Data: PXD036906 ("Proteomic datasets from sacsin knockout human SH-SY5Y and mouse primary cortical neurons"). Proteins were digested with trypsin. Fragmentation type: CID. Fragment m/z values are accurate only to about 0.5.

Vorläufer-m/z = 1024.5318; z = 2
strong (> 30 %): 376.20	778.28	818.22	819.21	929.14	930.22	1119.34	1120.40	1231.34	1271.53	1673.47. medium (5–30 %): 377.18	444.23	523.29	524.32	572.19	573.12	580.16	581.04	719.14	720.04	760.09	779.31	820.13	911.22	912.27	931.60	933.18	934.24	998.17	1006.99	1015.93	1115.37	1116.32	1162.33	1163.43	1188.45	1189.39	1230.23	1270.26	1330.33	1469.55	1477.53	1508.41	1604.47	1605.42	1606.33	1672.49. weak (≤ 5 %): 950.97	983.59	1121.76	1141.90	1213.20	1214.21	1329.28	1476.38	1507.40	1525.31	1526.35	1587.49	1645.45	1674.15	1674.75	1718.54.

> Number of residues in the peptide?
Residues: 13.

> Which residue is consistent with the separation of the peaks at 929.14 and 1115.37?
Spacing 186.23 -> tryptophan (W), residue mass 186.08.

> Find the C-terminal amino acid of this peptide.
Lysine (K).

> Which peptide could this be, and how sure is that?
- (tmt)-TIQFVDWC(triox)PTGFK(tmt) [good, 90%]

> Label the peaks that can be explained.
929.14,y6
1119.34,b7
778.28,y5
818.22,b5
376.20,y1
779.31,y5 13C
1230.23,y8
572.19,b3
580.16,y3
523.29,y2
444.23,b2
1270.26,b8
933.18,b6
719.14,b4
377.18,y1 13C
1508.41,b11-17
911.22,y6-18
1672.49,b12
581.04,y3 13C
1604.47,y11
1115.37,y7
1476.38,y10
1329.28,y9
1526.35,b11 13C
1507.40,b11-18
1213.20,y8-17
1525.31,b11
1214.21,y8-17 13C
1587.49,y11-17